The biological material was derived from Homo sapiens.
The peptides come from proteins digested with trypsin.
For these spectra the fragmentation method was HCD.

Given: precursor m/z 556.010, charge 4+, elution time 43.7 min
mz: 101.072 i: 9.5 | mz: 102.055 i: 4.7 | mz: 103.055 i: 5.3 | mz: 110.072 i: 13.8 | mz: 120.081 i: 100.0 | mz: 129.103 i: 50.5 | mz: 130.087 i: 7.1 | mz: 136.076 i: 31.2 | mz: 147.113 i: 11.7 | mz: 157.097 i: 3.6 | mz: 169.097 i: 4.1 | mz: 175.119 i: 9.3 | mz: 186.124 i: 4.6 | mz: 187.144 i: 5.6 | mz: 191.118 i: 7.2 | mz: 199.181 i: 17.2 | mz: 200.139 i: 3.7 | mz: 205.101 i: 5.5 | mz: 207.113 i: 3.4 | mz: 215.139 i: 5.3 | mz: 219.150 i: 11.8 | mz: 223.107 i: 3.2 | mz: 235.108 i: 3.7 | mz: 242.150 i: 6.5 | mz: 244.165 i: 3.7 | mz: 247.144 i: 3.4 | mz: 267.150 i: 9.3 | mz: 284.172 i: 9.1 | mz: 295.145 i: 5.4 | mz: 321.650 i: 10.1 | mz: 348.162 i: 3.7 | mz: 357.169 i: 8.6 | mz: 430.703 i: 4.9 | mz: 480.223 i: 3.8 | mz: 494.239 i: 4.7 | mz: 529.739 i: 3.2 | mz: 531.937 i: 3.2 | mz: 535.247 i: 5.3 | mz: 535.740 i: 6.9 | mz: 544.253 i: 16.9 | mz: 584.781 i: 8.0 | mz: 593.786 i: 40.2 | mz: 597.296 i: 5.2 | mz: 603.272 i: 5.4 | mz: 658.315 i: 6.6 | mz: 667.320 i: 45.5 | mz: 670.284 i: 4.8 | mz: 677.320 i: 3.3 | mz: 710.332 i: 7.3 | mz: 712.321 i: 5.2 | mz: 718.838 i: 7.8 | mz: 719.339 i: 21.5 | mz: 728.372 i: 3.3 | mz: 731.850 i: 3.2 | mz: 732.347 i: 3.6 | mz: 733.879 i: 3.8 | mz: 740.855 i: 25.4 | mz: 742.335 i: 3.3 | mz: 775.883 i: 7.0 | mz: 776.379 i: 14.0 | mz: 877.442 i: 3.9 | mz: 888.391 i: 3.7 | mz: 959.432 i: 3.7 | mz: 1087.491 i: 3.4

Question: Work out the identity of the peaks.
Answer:
* 147.113 = y(1)
* 284.172 = y(2)
* 207.113 = y(3)++
* 959.432 = y(7)
* 480.223 = y(7)++
* 1087.491 = y(8)
* 544.253 = y(8)++
* 593.786 = y(9)++
* 667.320 = y(10)++
* 740.855 = y(11)++
* 494.239 = y(11)+++
* 776.379 = y(12)++
* 186.124 = b(2)
* 670.284 = b(6)
* 888.391 = b(8)
* 129.103 = y(1)-H2O
* 130.087 = y(1)-NH3
* 267.150 = y(2)-NH3
* 535.247 = y(8)-H2O++
* 535.740 = y(8)-NH3++
* 584.781 = y(9)-H2O++
* 658.315 = y(10)-H2O++
* 731.850 = y(11)-H2O++
* 732.347 = y(11)-NH3++
* 169.097 = b(2)-NH3
* 219.150 = FV-CO internal
* 235.108 = YA internal
* 247.144 = FV internal
* 295.145 = FF internal
* 101.072 = Q immonium
* 102.055 = E immonium
* 110.072 = H immonium
* 120.081 = F immonium
* 136.076 = Y immonium

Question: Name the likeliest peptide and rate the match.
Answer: GKM[+15.9949]SSYAFFVQTC[+57.0215]REEHK (firm)

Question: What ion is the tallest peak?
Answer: That's F immonium at m/z 120.081, in other words the immonium ion of phenylalanine.